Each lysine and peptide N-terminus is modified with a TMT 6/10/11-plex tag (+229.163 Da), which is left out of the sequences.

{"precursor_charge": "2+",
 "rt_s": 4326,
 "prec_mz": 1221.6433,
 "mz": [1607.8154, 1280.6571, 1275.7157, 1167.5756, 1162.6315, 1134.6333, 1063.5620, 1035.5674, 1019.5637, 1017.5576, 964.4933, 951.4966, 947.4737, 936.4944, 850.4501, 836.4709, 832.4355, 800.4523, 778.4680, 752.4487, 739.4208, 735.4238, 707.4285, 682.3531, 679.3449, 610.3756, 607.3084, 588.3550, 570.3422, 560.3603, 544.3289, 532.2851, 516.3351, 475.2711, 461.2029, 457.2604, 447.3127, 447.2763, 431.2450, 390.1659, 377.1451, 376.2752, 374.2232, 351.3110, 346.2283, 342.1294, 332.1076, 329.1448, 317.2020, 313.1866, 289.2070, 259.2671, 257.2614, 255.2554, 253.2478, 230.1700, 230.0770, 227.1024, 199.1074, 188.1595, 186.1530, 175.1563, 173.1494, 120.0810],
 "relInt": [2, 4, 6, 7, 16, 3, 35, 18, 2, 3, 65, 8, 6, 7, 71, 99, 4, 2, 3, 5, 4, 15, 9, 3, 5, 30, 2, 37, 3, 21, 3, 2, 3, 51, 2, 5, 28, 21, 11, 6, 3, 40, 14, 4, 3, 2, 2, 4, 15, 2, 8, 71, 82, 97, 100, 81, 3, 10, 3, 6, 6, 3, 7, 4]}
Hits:
  SGTLFDNVVITDDPEYAK (0.99)
Calculated mass: 2441.2732 Da
Precursor mass error: -0.5 ppm
Share of listed intensity explained: 65%
Bond coverage: 16 of 17
From protein: Calreticulin (KIW84_064128, A0A9D4WAS3)
Protein positions: 328-345
Species: Pisum sativum
Neutral mass: 2441.272 Da
Stretches of unproven order: T11-D12
Annotated peaks: 120.0810 (F immonium), 199.1074 (int PE-CO), 227.1024 (int PE), 230.0770 (int DN), 230.1700 (whole tag), 289.2070 (a1), 313.1866 (int NVV), 317.2020 (b1), 329.1448 (int DNV), 332.1076 (int TDD), 342.1294 (int DPE), 346.2283 (a2), 374.2232 (b2), 376.2752 (y1), 377.1451 (int FDN), 390.1659 (int PEY), 447.2763 (a3), 447.3127 (y2), 457.2604 (b3-H2O), 461.2029 (int PEYA), 475.2711 (b3), 560.3603 (a4), 570.3422 (b4-H2O), 588.3550 (b4), 610.3756 (y3), 707.4285 (a5), 735.4238 (b5), 739.4208 (y4), 832.4355 (b6-H2O), 836.4709 (y5), 850.4501 (b6), 936.4944 (a7), 947.4737 (b7-NH3), 951.4966 (y6), 964.4933 (b7), 1035.5674 (a8), 1063.5620 (b8), 1134.6333 (a9), 1162.6315 (b9), 1167.5756 (y8), 1275.7157 (b10), 1280.6571 (y9)

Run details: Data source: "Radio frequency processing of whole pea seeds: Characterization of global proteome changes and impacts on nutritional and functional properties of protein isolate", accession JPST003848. Sample origin: Lathyrus oleraceus subsp. oleraceus. The sample: material: seed protein isolate. The enzyme used for digestion was trypsin. Spectra were acquired on Q Exactive.